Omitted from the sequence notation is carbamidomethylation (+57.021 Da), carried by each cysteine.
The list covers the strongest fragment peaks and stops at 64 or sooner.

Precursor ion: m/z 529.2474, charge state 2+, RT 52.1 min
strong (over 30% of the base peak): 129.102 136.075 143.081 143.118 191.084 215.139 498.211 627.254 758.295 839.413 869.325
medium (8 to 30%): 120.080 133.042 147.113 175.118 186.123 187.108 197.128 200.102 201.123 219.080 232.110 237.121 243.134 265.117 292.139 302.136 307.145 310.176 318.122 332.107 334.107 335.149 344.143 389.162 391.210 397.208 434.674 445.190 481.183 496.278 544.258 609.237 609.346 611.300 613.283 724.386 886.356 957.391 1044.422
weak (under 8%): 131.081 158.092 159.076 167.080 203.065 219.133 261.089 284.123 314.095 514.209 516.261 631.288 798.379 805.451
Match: SMDIDVSYK
Probability correct: 0.99
Modified residues: none
Formula: C45H72N10O17S
Error: +0.5 ppm
Share of listed intensity explained: 30%
Bond coverage: 7 of 8
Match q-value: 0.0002
From protein: Complement C5 (C5, P01031)
Location: 1310-1318
Observed mass: 1056.480 Da
Termini: one end was not made by the enzyme
Peak assignments:
mz,ion
129.102,y(1)-H2O
136.075,imm(Y)
147.113,y(1)
191.084,a(2)
219.080,b(2)
284.123,internal DVS-H2O
302.136,internal DVS
310.176,y(2)
334.107,b(3)
344.143,internal DID
397.208,y(3)
496.278,y(4)
611.300,y(5)
724.386,y(6)
839.413,y(7)

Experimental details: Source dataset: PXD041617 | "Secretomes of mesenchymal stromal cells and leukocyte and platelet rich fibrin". This sample is of Homo sapiens origin. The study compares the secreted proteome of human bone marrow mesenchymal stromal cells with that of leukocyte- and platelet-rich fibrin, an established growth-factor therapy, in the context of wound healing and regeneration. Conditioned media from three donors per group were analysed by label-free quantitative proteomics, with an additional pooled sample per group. Conditions of this sample: material: L-PRF conditioned medium; extract: conditioned medium, 3 kDa ultrafiltration. The proteins had been digested by trypsin. The mass spectrometer used was LTQ Orbitrap Elite, with HCD as the fragmentation method.